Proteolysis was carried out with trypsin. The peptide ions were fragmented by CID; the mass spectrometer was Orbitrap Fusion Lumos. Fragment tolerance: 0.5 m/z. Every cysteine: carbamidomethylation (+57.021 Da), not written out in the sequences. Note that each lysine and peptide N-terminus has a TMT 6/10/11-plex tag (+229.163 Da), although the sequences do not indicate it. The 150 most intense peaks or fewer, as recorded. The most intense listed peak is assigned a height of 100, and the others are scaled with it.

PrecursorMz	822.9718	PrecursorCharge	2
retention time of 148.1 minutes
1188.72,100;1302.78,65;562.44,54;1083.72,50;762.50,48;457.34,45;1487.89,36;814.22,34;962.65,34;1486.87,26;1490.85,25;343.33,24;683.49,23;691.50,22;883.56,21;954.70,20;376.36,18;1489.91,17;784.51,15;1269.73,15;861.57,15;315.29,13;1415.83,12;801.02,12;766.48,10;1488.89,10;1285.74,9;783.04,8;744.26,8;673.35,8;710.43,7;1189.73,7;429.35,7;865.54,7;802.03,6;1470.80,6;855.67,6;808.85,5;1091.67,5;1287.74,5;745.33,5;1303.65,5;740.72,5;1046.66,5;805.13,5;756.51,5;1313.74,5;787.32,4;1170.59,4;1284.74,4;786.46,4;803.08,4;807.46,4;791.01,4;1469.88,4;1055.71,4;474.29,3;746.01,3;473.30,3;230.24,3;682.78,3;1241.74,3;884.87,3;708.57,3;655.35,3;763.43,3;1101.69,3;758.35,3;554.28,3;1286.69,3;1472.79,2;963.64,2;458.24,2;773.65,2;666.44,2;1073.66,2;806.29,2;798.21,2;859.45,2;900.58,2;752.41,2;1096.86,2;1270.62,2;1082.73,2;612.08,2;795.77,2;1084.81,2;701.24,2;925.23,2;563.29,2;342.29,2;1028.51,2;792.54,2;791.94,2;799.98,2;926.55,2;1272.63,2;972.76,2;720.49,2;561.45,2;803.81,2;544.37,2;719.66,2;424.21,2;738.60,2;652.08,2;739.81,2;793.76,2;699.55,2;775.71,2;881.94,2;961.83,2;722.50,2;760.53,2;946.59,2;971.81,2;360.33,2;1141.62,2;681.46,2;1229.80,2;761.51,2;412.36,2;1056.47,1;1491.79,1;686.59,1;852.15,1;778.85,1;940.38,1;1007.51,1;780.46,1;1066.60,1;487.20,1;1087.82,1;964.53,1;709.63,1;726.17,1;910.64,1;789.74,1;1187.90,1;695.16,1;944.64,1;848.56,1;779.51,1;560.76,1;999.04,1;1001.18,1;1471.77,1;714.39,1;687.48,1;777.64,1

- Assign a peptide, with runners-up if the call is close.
  INPETVAEWK, 0.99

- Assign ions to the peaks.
  315.29 → a1
343.33 → b1
376.36 → y1
429.35 → a2
457.34 → b2
458.24 → b2 13C
562.44 → y2
563.29 → y2 13C
666.44 → b4-NH3
683.49 → b4
691.50 → y3
756.51 → a5
762.50 → y4
763.43 → y4 13C
766.48 → b5-H2O
784.51 → b5
814.22 → prec-H2O²⁺
861.57 → y5
865.54 → b6-H2O
883.56 → b6
954.70 → b7
962.65 → y6
963.64 → y6 13C
1055.71 → a8
1073.66 → y7-H2O
1083.72 → b8
1084.81 → b8 13C
1091.67 → y7
1188.72 → y8
1189.73 → y8 13C
1241.74 → a9
1269.73 → b9
1270.62 → b9 13C
1284.74 → y9-H2O
1285.74 → y9-NH3
1286.69 → y9-NH3 13C
1302.78 → y9
1303.65 → y9 13C